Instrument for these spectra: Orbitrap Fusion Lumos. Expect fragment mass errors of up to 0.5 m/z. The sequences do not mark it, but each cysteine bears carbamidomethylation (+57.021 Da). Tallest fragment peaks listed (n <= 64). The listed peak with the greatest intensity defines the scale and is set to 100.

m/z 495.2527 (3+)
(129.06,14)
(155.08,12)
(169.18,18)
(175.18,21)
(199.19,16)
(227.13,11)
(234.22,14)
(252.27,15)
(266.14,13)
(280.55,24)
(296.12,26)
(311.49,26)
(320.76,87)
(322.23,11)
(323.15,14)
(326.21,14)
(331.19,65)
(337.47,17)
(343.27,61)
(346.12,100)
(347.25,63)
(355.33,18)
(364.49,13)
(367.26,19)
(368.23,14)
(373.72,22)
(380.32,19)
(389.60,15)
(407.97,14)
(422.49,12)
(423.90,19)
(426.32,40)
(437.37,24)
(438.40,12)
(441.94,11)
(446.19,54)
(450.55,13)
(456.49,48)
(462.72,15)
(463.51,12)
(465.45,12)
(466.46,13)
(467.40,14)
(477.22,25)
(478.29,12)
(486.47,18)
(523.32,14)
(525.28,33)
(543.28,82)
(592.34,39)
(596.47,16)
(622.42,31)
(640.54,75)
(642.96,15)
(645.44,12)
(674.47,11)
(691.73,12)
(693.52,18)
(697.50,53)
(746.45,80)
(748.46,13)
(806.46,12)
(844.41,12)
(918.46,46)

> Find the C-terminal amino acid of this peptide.
Arginine, R.

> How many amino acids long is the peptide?
It has 14 residues.

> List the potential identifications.
  TPRPAS[+79.9663]PGPSLPAR (confidence 99%)

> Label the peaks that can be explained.
y1 = 175.18 | y3 = 343.27 | y4 = 456.49 | y5 = 543.28 | y6 = 640.54 | y6++ = 320.76 | y7 = 697.50 | b2 = 199.19 | b3 = 355.33 | b5 = 523.32 | b6++ = 346.12 | b8 = 844.41 | y3-NH3 = 326.21 | b6-H3PO4 = 592.34 | b8-H3PO4 = 746.45 | b8-H3PO4++ = 373.72

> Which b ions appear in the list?
b2, b3, b5, b6 and b8.